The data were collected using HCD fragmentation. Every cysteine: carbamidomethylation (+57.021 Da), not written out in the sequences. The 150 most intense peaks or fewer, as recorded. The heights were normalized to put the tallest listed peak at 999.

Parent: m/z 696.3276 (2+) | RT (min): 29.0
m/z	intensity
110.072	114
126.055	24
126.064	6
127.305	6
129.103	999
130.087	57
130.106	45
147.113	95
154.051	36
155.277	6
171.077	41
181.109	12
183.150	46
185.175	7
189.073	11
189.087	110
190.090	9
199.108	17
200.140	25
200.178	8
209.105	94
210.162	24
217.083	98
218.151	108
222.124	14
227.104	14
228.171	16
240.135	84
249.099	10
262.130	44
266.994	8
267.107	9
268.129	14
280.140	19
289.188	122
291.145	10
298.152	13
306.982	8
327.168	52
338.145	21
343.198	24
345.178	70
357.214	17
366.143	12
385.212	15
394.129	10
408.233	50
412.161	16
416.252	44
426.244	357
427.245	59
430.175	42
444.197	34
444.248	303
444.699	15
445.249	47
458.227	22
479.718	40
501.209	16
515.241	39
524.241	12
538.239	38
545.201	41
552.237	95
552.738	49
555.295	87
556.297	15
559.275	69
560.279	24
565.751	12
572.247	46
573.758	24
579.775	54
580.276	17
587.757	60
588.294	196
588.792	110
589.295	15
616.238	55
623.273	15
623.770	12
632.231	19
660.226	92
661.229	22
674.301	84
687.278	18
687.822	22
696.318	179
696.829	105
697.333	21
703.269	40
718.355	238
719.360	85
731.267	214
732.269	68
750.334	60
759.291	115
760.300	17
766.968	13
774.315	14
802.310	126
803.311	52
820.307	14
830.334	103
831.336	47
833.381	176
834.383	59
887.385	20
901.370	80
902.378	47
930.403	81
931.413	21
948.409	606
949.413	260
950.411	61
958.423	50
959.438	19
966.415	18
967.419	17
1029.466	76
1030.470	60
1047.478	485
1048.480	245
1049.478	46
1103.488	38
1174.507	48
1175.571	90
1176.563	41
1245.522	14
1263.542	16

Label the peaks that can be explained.
immonium H at 110.072, y1-H2O at 129.103, y1-NH3 at 130.087, y1-H2O M+1 at 130.106, y1 at 147.113, int. HA-CO at 181.109, a2 at 189.087, a2 M+1 at 190.090, y2-H2O at 200.140, int. KV-CO at 200.178, int. HA at 209.105, b2 at 217.083, y2 at 218.151, int. KV at 228.171, int. HAA at 280.140, y3 at 289.188, b3-H2O at 327.168, int. EHA at 338.145, int. KVD at 343.198, b3 at 345.178, int. EKV at 357.214, int. DDY at 394.129, int. YEH-H2O at 412.161, a4 at 416.252, y4 at 426.244, y4 M+1 at 427.245, int. YEH at 430.175, b4 at 444.248, b4 M+1 at 445.249, int. KVDD at 458.227, int. YEHA at 501.209, y9-H2O(2+) at 515.241, y9(2+) at 524.241, int. DYEH at 545.201, b9(2+) at 552.237, b9(2+) M+1 at 552.738, y5 at 555.295, y5 M+1 at 556.297, b5 at 559.275, b5 M+1 at 560.279, y10-NH3(2+) at 579.775, y10-NH3(2+) M+1 at 580.276, b10(2+) at 587.757, y10(2+) at 588.294, y10(2+) M+1 at 588.792, y10(2+) M+2 at 589.295, b11(2+) at 623.273, b11(2+) M+1 at 623.770, b6 at 674.301, prec-NH3(2+) at 687.822, y6 at 718.355, y6 M+1 at 719.360, y7 at 833.381, y7 M+1 at 834.383, y8-H2O at 930.403, y8-H2O M+1 at 931.413, y8 at 948.409, y8 M+1 at 949.413, y8 M+2 at 950.411, b8 at 966.415, b8 M+1 at 967.419, y9-H2O at 1029.466, y9-H2O M+1 at 1030.470, y9 at 1047.478, y9 M+1 at 1048.480, y9 M+2 at 1049.478, b10 at 1174.507, y10 at 1175.571

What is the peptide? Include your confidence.
SEKVDDYEHAAK
Estimated confidence: firm

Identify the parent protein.
mRNA cap guanine-N(7) methyltransferase (RNMT, O43148), residues 431 to 442.